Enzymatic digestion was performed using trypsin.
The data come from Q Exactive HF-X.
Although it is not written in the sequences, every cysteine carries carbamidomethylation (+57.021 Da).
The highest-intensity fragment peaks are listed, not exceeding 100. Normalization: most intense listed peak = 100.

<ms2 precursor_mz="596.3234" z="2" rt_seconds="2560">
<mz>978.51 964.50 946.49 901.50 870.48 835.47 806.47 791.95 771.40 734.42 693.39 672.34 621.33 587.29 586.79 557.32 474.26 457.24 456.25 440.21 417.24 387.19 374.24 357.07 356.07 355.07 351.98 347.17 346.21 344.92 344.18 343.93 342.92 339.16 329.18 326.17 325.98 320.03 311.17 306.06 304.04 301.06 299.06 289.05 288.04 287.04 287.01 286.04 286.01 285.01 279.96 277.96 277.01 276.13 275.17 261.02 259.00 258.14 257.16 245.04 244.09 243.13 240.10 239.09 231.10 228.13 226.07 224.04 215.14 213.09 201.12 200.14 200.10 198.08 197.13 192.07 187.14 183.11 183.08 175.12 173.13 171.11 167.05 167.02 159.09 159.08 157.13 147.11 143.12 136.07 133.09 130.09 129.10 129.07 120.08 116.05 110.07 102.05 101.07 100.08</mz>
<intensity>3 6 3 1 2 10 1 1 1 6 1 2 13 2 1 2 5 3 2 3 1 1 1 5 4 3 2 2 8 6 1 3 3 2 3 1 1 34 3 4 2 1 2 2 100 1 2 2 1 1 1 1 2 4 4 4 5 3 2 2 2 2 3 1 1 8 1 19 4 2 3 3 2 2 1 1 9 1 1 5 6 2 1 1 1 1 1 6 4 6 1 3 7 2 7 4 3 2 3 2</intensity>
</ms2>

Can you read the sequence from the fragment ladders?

The precursor at m/z 596.3234 with charge 2+ has a neutral mass of 1190.632 Da.

Reading from the C-terminal end, the y series starts at water plus a proton (19.018):
y1 147.11: +128.09 = K
y2 275.17: +128.06 = Q
y3 346.21: +71.04 = A
y4 474.26: +128.05 = Q
y5 621.33: +147.07 = F
y6 734.42: +113.09 = L/I
y7 835.47: +101.05 = T
y8 964.50: +129.03 = E
MH+ exceeds the last y ion by 227.14, corresponding to a gap, perhaps A + R, or L/I + N, or Q + V

These singly charged ions give only part of the sequence: <gap 227.14>ETLFQAQK. Any L could be I.

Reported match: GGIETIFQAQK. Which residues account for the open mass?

227.14 = GGI (calculated 227.127)
The peptide's calculated mass is 1190.630 Da.

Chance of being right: 99%
Explained peaks:
147.11	y1
275.17	y2
346.21	y3
474.26	y4
621.33	y5
311.17	y5++
734.42	y6
835.47	y7
964.50	y8
228.13	b3
129.10	y1-H2O
130.09	y1-NH3
257.16	y2-H2O
258.14	y2-NH3
329.18	y3-NH3
456.25	y4-H2O
457.24	y4-NH3
946.49	y8-H2O
339.16	b4-H2O
440.21	b5-H2O
200.14	a3
326.17	int IET-H2O
344.18	int IET
347.17	int FQA
101.07	immonium Q
102.05	immonium E
120.08	immonium F
Probably mixed in: TLGDIYLGNVK/2 at m/z 596.83, with b2 215.14, b4 387.19, y6 693.39, y7 806.47, y9 978.51